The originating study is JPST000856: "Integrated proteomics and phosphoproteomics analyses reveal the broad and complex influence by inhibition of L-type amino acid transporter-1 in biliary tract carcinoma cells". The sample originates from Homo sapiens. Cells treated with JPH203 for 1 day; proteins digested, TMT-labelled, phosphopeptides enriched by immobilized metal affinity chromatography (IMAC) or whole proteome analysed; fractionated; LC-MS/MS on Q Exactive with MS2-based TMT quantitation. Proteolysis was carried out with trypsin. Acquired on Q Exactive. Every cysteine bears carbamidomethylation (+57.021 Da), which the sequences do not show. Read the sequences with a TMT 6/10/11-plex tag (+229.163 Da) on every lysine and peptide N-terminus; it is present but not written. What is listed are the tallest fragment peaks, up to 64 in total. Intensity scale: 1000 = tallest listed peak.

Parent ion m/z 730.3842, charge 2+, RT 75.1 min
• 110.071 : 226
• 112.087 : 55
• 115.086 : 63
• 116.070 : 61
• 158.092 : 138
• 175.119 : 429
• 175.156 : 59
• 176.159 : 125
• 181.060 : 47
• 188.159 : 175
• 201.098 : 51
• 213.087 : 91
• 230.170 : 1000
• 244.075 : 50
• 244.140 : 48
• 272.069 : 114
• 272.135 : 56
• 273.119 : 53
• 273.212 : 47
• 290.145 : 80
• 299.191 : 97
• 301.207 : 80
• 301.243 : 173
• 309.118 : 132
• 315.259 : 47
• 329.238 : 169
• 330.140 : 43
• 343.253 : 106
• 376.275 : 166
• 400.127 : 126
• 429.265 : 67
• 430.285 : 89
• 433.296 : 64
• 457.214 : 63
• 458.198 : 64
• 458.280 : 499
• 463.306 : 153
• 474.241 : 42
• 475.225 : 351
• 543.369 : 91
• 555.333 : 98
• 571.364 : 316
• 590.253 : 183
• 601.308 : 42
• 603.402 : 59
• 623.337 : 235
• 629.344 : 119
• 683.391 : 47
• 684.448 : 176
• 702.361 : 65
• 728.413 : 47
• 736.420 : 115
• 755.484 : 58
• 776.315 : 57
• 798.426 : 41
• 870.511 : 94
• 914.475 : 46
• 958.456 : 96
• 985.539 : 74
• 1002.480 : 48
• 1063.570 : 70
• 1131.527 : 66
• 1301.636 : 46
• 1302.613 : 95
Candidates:
- VEIIAN[+0.9840]DQGN[+0.9840]R	favoured, 75%
- VEILAN[+0.9840]DQGN[+0.9840]R	outside chance, 25%
Measured neutral mass: 1458.754 Da
Matched peaks, assuming the first: 112.087 imm(R-NH3) | 158.092 y1-NH3 | 175.119 y1 | 230.170 intact tag | 272.135 y2-H2O | 273.119 y2-NH3 | 290.145 y2 | 301.243 a1 | 329.238 b1 | 330.140 y3-NH3 | 430.285 a2 | 457.214 y4-H2O | 458.198 y4-NH3 | 458.280 b2 | 475.225 y4 | 543.369 a3 | 571.364 b3 | 590.253 y5 | 684.448 b4 | 755.484 b5 | 776.315 y7 | 870.511 b6 | 985.539 b7 | 1002.480 y9 | 1131.527 y10